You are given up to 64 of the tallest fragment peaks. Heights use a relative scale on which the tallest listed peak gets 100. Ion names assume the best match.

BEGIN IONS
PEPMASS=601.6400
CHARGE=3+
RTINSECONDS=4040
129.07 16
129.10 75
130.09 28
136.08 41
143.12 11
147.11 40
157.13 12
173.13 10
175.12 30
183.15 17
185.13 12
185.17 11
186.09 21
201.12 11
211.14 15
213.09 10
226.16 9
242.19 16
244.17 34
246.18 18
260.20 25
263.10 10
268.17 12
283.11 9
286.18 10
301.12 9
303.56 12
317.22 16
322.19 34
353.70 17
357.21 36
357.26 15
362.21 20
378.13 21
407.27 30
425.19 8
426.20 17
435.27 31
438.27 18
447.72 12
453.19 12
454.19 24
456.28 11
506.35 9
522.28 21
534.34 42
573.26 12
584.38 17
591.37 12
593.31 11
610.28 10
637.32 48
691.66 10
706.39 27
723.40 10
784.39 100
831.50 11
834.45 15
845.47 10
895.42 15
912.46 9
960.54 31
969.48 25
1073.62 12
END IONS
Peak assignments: y1-H2O at 129.10, y1-NH3 at 130.09, y1 at 147.11, a2 at 157.13, b2 at 185.13, QG internal at 186.09, y2-H2O at 242.19, y2 at 260.20, FD internal at 263.10, GDQ internal at 301.12, b3 at 322.19, b7^2+ at 353.70, FDD internal at 378.13, y3 at 407.27, b4 at 435.27, y7-H2O^2+ at 447.72, y4 at 522.28, b5 at 534.34, b6 at 591.37, y5 at 637.32, b7 at 706.39, y6 at 784.39, b8 at 834.45, y7-NH3 at 895.42, y7 at 912.46, y8 at 969.48
Top candidate: LAHLVGDQGQFDDFLK, almost certain, 99%
Modified residues: none
Chemical formula: C82H123N21O25
Precursor error: -1.0 ppm
Share of listed intensity explained: 54%
Bonds covered: 14 of 15
Precursor neutral mass: 1801.898 Da
Peptide ends: one end was not made by the enzyme

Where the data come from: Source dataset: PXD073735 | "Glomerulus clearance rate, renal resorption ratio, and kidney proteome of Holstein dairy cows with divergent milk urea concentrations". Sample organism: Bos taurus. The sample: strain: German Holstein; material: kidney cortex and medulla; medium: total mixed ration, 15% crude protein. Cleaved with trypsin. Instrument | Q Exactive HF.